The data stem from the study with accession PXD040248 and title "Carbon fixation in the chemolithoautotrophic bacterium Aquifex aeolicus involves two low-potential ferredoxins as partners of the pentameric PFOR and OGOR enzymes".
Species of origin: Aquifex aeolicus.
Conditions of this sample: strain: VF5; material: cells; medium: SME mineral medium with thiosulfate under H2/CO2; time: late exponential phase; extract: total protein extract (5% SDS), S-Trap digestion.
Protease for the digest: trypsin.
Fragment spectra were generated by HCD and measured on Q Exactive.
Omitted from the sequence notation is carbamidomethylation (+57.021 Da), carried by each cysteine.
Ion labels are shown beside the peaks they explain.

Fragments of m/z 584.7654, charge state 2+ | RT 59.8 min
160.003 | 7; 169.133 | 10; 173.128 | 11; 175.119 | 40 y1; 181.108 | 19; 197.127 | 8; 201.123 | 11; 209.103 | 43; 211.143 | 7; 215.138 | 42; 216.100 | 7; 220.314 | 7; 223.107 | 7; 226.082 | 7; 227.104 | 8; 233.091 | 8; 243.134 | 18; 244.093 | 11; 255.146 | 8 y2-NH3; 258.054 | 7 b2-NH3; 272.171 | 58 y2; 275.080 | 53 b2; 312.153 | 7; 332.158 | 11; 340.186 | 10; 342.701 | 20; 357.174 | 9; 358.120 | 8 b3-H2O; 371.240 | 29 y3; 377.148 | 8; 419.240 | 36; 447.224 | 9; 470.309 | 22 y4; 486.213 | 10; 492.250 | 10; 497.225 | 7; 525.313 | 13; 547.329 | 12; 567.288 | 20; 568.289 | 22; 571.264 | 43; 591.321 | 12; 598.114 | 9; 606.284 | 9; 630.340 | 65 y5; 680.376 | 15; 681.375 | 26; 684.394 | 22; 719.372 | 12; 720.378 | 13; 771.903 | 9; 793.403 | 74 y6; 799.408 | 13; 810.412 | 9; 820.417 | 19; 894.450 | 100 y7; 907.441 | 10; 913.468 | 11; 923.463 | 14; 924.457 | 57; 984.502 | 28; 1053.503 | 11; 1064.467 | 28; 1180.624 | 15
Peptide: NCTYCVVPR [99%]
Modified residues: only the fixed ones
Calculated monoisotopic mass: 1167.5165 Da
Share of listed intensity explained: 36%
Protein match: tRNA-2-methylthio-N(6)-dimethylallyladenosine synthase (miaB, O66638)
Position in protein: 161-169
Species: Aquifex aeolicus
Measured neutral mass: 1167.516 Da
Stretches of unproven order: N1-C2